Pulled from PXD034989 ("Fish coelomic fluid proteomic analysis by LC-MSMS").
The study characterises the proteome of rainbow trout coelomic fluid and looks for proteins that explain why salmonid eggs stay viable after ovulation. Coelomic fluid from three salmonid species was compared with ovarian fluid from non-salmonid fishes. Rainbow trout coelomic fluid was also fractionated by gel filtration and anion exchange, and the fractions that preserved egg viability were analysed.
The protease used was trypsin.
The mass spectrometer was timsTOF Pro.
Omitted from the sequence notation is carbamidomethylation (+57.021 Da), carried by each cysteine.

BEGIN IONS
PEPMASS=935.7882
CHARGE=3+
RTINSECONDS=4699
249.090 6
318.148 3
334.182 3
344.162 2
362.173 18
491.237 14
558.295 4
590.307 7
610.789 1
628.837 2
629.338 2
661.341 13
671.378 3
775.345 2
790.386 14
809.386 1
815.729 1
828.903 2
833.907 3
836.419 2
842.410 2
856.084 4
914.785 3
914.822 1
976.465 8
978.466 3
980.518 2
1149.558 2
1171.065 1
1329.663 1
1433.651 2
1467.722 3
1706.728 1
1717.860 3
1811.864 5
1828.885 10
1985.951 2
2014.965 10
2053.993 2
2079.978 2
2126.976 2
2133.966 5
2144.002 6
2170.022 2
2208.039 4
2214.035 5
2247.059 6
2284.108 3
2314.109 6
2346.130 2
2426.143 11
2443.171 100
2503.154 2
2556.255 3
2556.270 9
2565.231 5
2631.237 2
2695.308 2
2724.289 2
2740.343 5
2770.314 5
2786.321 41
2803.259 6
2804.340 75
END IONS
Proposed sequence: M(+15.99)TLPVIATHYLDNTNQWEAVGMQR as its M+1 isotope - 90%
Modifications: oxidation on M1
Chemical formula: C122H190N34O38S2
Monoisotopic mass: 2803.3422 Da
Intensity explained: 73%
Bonds covered: 13 of 23
Measured neutral mass: 2804.343 Da (M+1 peak)
Residues the ladder does not order: M1-T2, A7-H9, Y10-L11, N13-Q16, G21-R24
Fragment annotation: 249.090 is b2; 334.182 is a3; 344.162 is b3-H2O; 362.173 is b3; 491.237 is y4; 558.295 is b5; 590.307 is y5; 628.837 is b11²⁺; 629.338 is b11²⁺ iso1; 661.341 is y6; 671.378 is b6; 790.386 is y7; 842.410 is b15-NH3²⁺; 976.465 is y8; 980.518 is b9; 1433.651 is y12; 1467.722 is b13-H2O; 1811.864 is b16-NH3; 1828.885 is b16; 2014.965 is b17; 2126.976 is b18-NH3; 2133.966 is y18; 2144.002 is b18; 2247.059 is y19; 2314.109 is b20; 2346.130 is y20; 2426.143 is y21-NH3; 2443.171 is y21; 2556.270 is y22; 2804.340 is p